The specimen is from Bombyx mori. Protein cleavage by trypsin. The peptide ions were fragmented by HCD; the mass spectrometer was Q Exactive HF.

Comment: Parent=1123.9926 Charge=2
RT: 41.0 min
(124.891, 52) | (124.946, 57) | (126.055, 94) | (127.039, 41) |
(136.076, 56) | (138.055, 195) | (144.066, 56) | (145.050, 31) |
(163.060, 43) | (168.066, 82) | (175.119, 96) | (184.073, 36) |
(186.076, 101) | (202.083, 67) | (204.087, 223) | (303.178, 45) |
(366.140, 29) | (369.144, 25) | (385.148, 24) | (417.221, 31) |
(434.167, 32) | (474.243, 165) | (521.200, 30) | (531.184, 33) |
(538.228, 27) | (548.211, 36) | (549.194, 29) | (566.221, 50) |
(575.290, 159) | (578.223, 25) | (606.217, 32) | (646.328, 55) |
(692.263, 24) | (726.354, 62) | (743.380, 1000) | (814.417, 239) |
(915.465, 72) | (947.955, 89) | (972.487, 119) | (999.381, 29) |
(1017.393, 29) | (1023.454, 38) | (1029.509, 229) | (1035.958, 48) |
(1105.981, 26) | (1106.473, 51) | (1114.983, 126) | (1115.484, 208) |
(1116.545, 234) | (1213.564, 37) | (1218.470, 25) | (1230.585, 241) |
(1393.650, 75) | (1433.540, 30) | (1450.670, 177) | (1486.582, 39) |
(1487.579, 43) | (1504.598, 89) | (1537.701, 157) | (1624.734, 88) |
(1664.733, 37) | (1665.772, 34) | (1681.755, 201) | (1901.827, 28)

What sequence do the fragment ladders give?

The precursor is at m/z 1123.9926, its charge is 2+, and its neutral mass is 2245.971 Da.

Reading the y ions from the C-terminus, with water plus a proton (19.018) as the start:
y1 175.119: +156.101 = R
y2 303.178: +128.059 = Q
y3 417.221: +114.043 = N
y4 474.243: +57.022 = G
y5 575.290: +101.047 = T
y6 646.328: +71.038 = A
y7 743.380: +97.052 = P
y8 814.417: +71.037 = A
y9 915.465: +101.048 = T
y10 972.487: +57.022 = G
y11 1029.509: +57.022 = G
y12 1116.545: +87.036 = S
y13 1230.585: +114.040 = N
y14 1393.650: +163.065 = Y
y15 1450.670: +57.020 = G
y16 1537.701: +87.031 = S
y17 1624.734: +87.033 = S
y18 1681.755: +57.021 = G
y20 1901.827: +220.072 = possibly G + Y (order not shown)
Gap from the last y ion to MH+: 345.15 = a gap of unknown composition

b series from the N-terminal end, starting value H+ (1.007):
b2 202.083: +201.076 = possibly N + S (order not shown)
b(n) 566.221: +364.138 = a gap of unknown composition
b(n) 1017.393: +451.172 = a gap of unknown composition
b(n) 1218.470: +201.077 = possibly N + S (order not shown)
b(n) 1504.598: +286.128 = a gap of unknown composition

The complement of y 1901.827 lies 144.08 from b 202.083: a gap of unknown composition

Partial sequence: (201.076 Da)(144.08 Da)(220.072 Da)GSSGYNSGGTAPATGNQR.

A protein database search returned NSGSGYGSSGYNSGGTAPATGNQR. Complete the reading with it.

The gap of 201.076 is NS, calculated 201.075.
The gap of 144.08 is GS, calculated 144.053.
The gap of 220.072 is GY, calculated 220.085.
Peptide mass: 2245.958 Da (calculated).

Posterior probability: 99%
Matched peaks: y7 743.380 | y13 1230.585 | y8 814.417 | y12 1116.545 | y11 1029.509 | prec-NH3(2+) 1115.484 | y18 1681.755 | y15 1450.670 | y4 474.243 | y5 575.290 | y16 1537.701 | prec-H2O(2+) 1114.983 | y10 972.487 | y1 175.119 | b17 1504.598 | y17 1624.734 | y14 1393.650 | y9 915.465 | b2 202.083 | y7-NH3 726.354 | Y immonium 136.076 | y6 646.328 | b6 566.221 | y2 303.178 | b17-NH3 1487.579 | b17-H2O 1486.582 | y22(2+) 1023.454 | y18-NH3 1664.733 | y13-NH3 1213.564 | b2-H2O 184.073 | b6-H2O 548.211 | b7-NH3 606.217 | y3 417.221 | b6-NH3 549.194 | b11 1017.393 | b11-H2O 999.381 | y20 1901.827 | a6 538.228 | b13 1218.470 | b5-H2O 385.148 | b8-H2O 692.263